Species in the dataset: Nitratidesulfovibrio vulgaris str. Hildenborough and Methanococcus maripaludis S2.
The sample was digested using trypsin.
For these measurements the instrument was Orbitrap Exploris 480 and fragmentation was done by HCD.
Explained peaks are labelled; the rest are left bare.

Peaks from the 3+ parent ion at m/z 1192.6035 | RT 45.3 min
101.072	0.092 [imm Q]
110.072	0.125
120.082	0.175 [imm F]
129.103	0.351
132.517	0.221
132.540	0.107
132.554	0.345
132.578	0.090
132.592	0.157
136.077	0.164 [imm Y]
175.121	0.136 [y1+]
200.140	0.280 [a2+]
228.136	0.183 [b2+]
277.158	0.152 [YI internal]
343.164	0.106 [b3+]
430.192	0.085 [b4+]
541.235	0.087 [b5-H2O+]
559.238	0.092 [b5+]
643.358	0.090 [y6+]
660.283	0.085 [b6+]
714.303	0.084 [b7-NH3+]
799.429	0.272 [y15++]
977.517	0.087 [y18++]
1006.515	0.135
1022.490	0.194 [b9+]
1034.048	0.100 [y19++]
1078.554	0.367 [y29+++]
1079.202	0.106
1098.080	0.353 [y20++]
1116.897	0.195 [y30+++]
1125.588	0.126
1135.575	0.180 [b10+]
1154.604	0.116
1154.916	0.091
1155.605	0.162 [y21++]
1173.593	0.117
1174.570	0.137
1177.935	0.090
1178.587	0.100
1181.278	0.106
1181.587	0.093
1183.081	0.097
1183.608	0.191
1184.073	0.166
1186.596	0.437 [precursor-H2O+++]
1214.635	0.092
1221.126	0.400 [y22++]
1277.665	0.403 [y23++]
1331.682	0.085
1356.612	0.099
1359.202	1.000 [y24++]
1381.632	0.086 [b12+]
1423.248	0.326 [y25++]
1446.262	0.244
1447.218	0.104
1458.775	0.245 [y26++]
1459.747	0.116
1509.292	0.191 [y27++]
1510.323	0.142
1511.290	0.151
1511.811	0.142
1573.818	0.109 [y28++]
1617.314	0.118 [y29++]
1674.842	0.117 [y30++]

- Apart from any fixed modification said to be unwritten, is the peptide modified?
  No, there is none to report.

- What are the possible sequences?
  NLDSETAKYIMDQLNLESGPAPFRELGNISPR (99%)